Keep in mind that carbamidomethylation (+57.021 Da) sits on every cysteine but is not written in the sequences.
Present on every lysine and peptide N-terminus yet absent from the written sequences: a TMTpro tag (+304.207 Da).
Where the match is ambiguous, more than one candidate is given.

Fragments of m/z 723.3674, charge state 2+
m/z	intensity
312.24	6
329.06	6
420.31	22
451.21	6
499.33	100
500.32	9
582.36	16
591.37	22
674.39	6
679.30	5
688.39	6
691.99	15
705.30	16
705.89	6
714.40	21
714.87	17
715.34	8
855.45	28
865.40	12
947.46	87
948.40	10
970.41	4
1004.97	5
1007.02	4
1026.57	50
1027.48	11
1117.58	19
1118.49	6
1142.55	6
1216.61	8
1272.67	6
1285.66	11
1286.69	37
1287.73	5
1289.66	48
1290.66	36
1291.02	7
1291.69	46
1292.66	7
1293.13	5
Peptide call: DGNPGSDGLPGR
Posterior probability: 0.90
Modified residues: only the fixed ones | Monoisotopic mass: 1444.7231 Da | Precursor error: -2.0 ppm | Explained intensity: 53% | Bonds covered: 5 of 11 | Stretches of unproven order: G2-N3, G5-D7, G8-L9, P10-R12
Annotation:
312.24	6	y3-NH3
329.06	6	unknown
420.31	22	b1
451.21	6	unknown
499.33	100	y5
500.32	9	y5+i
582.36	16	unknown
591.37	22	b3
674.39	6	unknown
679.30	5	unknown
688.39	6	b4
691.99	15	unknown
705.30	16	unknown
705.89	6	unknown
714.40	21	prec-H2O²⁺
714.87	17	unknown
715.34	8	unknown
855.45	28	y9
865.40	12	unknown
947.46	87	b7
948.40	10	b7+i
970.41	4	unknown
1004.97	5	unknown
1007.02	4	unknown
1026.57	50	y11
1027.48	11	y11+i
1117.58	19	b9
1118.49	6	b9+i
1142.55	6	unknown
1216.61	8	unknown
1272.67	6	unknown
1285.66	11	unknown
1286.69	37	unknown
1287.73	5	unknown
1289.66	48	unknown
1290.66	36	unknown
1291.02	7	unknown
1291.69	46	unknown
1292.66	7	unknown
1293.13	5	unknown

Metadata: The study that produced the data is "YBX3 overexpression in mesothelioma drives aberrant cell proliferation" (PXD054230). Sample: Homo sapiens. Experimental condition: material: cultured cells; mixed conditions: mesothelioma patient-derived cell lines 7T, 8T, 13T and healthy primary control cells. Digestion was done with trypsin. Setup: Orbitrap Fusion Lumos, CID. Low-resolution MS/MS; allow 0.5 m/z on fragment masses.